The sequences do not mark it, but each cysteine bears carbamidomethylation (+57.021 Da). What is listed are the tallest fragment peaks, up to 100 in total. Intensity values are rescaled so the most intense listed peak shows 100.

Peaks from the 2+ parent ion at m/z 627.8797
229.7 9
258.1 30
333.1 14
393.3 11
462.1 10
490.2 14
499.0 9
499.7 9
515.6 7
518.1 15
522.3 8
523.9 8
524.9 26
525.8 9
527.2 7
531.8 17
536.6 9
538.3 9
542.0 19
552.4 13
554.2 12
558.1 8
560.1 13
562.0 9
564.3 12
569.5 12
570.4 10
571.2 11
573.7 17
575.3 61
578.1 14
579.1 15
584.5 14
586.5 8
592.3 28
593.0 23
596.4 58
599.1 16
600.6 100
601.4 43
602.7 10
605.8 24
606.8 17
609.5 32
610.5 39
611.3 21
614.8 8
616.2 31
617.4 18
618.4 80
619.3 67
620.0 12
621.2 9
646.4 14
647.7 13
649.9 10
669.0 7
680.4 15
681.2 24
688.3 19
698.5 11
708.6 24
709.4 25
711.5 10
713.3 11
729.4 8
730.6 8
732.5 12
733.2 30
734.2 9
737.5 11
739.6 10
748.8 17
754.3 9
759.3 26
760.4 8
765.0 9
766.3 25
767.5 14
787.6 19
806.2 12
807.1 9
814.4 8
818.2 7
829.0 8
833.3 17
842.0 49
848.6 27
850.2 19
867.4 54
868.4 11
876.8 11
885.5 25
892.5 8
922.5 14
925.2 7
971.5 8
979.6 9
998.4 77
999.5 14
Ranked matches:
* LAVVLLAGGQGTR 0.90
Modifications: none
Elemental formula: C55H99N17O16
Precursor mass error: -0.6 ppm
Bond coverage: 7 of 12
Precursor neutral mass: 1253.745 Da
Residues the ladder does not order: L1-V3, V4-L5, G9-Q10, T12-R13
Matched peaks: 333.1 (y3) | 518.1 (y5) | 575.3 (y6) | 646.4 (y7) | 759.3 (y8) | 971.5 (y10) | 609.5 (b6) | 680.4 (b7) | 737.5 (b8) | 922.5 (b10) | 979.6 (b11) | 618.4 (p-H2O^2) | 760.4 (y8 iso1)

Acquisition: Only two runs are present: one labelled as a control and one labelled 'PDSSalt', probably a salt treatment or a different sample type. The protein sample was treated with trypsin for digestion. Which fragmentation method? CID. Expect fragment mass errors of up to 0.5 m/z.